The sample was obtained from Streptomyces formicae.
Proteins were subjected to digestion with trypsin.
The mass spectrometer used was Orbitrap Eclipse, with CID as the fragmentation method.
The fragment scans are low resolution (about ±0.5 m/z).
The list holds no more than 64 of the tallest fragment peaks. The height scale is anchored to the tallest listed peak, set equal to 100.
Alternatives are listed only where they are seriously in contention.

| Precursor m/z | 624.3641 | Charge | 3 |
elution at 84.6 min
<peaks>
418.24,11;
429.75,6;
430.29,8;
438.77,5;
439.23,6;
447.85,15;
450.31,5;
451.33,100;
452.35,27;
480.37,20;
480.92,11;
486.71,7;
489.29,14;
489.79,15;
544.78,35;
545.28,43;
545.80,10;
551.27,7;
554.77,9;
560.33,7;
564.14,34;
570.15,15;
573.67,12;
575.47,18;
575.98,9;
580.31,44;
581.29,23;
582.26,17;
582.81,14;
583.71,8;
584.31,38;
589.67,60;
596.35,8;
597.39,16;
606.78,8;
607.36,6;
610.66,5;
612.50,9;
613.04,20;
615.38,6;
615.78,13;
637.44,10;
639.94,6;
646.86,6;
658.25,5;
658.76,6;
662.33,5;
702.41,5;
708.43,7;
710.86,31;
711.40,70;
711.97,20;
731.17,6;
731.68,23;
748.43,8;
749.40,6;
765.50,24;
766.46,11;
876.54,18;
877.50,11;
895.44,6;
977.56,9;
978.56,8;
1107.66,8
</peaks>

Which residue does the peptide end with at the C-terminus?
The residue is lysine (K).

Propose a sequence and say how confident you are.
[TMTpro]-LPFTLTEGQEK[TMTpro] (prob. 99%)

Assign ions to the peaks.
418.24: b1 | 429.75: b5-H2O²⁺ | 447.85: y5²⁺ | 451.33: y1 | 452.35: y1 13C | 480.37: b6-H2O²⁺ | 489.29: b6²⁺ or y6-H2O²⁺ | 544.78: b7-H2O²⁺ | 554.77: y7²⁺ | 580.31: y2 | 582.81: b8²⁺ | 637.44: b9-H2O²⁺ | 662.33: b3 | 708.43: y3 | 710.86: b10²⁺ | 748.43: y4-NH3 | 765.50: y4 | 766.46: y4 13C | 876.54: b5 | 877.50: b5 13C | 977.56: b6

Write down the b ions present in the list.
b1, b3, b5, b6, b8 and b10.

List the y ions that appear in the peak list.
y1, y2, y3, y4, y5 and y7.